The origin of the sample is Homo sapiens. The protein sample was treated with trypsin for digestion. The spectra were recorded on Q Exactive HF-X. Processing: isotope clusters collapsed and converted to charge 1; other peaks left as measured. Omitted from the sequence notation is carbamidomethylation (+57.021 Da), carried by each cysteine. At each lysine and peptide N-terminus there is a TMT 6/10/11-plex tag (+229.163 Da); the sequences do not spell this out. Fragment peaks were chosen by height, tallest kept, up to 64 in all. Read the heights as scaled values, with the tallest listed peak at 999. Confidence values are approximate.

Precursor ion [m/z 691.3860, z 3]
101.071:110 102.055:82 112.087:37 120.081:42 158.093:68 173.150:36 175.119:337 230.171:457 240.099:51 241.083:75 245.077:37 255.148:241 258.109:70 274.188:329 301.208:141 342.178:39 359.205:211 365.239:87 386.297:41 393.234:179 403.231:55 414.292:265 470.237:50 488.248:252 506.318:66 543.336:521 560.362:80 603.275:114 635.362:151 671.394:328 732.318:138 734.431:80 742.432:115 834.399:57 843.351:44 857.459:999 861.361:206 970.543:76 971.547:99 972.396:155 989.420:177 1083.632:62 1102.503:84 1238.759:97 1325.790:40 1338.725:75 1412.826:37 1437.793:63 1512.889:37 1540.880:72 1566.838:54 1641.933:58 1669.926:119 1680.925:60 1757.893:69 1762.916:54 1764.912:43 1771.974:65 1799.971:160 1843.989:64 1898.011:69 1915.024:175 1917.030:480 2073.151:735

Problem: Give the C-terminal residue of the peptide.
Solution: Arginine, written R.

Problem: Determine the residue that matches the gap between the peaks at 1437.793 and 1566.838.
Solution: With a residue mass of 129.043, glutamate (E) matches the gap of 129.045.

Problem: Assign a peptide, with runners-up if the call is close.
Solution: YIEVFKSSQEEVR [almost certain, 99%]

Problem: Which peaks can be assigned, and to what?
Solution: 230.171 = whole tag; 175.119 = y1; 274.188 = y2; 393.234 = b1; 635.362 = b3; 1669.926 = b10; 101.071 = immonium Q; 1238.759 = b6; 365.239 = a1; 102.055 = immonium E; 734.431 = b4; 1338.725 = y9; 1540.880 = b9; 158.093 = y1-NH3; 506.318 = b2; 1437.793 = y10; 1641.933 = a10; 834.399 = y7; 403.231 = y3; 1566.838 = y11; 120.081 = immonium F; 1325.790 = b7; 1512.889 = a9; 1412.826 = b8; 112.087 = immonium R-NH3

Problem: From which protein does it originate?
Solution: Heterogeneous nuclear ribonucleoprotein F (HNRNPF, P52597), residues 180 to 192.